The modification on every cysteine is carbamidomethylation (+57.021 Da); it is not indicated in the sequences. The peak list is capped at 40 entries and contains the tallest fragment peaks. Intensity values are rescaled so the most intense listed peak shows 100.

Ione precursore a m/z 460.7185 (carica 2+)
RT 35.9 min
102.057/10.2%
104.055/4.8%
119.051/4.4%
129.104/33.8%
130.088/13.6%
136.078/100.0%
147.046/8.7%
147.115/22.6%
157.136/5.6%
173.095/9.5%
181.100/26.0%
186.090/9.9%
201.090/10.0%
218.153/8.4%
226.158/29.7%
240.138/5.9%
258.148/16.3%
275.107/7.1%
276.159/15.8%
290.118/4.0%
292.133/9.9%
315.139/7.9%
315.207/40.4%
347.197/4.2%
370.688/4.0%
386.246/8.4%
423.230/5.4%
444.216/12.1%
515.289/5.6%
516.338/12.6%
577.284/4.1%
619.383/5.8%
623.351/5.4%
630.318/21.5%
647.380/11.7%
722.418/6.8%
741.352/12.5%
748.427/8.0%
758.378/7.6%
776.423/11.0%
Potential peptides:
- GNYYFEK - 0.90
Chemical formula: C44H57N9O13
Theoretical neutral mass: 919.4076 Da
Neutral mass: 919.422 Da
Residues the ladder does not order: G1-Y4
Annotation: {"130.088": "y1-NH3", "136.078": "immonium Y", "147.115": "y1", "258.148": "y2-H2O", "276.159": "y2", "423.230": "y3"}

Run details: Sample conditions: material: bacterial cells; medium: meat simulation medium; time: exponential growth phase. Proteolysis was carried out with trypsin. The mass spectrometer used was Q Exactive HF-X, with HCD as the fragmentation method.